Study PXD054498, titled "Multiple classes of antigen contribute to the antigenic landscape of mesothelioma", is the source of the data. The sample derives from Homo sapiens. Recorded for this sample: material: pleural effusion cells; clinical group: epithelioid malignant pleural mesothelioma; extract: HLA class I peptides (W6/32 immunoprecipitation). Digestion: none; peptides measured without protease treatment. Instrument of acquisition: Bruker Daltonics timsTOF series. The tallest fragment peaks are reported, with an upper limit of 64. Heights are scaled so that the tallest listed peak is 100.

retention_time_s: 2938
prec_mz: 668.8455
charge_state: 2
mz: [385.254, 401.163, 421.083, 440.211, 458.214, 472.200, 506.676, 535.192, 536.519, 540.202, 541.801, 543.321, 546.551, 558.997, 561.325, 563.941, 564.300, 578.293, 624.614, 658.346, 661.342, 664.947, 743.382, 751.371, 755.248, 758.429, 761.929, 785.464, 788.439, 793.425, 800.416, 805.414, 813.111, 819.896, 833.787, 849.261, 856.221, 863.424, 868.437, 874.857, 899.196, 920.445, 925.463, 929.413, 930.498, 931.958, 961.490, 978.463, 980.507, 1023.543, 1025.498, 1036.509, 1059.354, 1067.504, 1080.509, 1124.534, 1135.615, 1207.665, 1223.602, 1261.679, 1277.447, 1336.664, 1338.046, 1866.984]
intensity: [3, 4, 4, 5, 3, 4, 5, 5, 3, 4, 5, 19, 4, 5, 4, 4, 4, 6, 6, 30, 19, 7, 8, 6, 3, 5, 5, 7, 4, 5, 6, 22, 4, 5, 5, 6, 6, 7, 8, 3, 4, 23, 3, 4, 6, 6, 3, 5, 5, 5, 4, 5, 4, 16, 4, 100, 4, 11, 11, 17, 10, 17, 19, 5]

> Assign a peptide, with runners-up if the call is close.
IVGFDFDGTPRL (confidence 0.99)

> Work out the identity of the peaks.
  385.254 y3+
  543.321 y5+
  658.346 y6+
  661.342 b6-H2O+
  805.414 y7+
  920.445 y8+
  1067.504 y9+
  1124.534 y10+
  1223.602 y11+
  1336.664 precursor+

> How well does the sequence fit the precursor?
m/z calculated: 668.8484. Resulting error: -4.4 ppm.